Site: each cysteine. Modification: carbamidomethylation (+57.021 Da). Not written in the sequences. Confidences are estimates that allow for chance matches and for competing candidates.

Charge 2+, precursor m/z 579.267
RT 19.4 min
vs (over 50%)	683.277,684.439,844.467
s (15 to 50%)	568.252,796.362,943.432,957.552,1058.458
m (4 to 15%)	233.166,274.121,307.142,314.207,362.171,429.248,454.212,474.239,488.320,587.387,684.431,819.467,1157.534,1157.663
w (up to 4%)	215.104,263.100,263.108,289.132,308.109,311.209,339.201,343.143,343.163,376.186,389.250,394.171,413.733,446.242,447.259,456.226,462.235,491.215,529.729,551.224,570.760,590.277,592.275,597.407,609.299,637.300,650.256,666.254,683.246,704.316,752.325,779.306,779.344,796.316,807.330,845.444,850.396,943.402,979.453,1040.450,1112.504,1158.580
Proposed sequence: VDFLDNFCK [99%]
Mods: only the fixed ones | Molecular formula: C52H76N12O16S | Explained intensity: 45% | Bonds covered: 7 of 8 | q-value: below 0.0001 | Measured neutral mass: 1156.519 Da
Marked peaks: 307.14 = y2, 454.21 = y3, 568.25 = y4, 683.28 = y5, 796.36 = y6, 943.43 = y7, 1058.46 = y8, 529.73 = y8^2+, 215.10 = b2, 362.17 = b3, 590.28 = b5, 704.32 = b6, 289.13 = y2-H2O, 551.22 = y4-NH3, 666.25 = y5-NH3, 779.34 = y6-NH3, 1040.45 = y8-H2O, 570.76 = parent-NH3^2+, 263.10 = internal DF, 376.19 = internal DFL, 491.22 = internal DFLD
Likely also present: SLICPVVLTR, 2+, precursor 579.34. Ions: 314.21 = b3, 389.25 = y3, 474.24 = b4, 488.32 = y4, 587.39 = y5, 684.44 = y6, 844.47 = y7, 957.55 = y8

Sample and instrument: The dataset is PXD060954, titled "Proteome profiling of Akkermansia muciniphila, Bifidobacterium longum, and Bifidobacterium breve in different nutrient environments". Biological source: Akkermansia muciniphila ATCC BAA-835. Digestion: trypsin. Spectra were acquired on timsTOF Pro.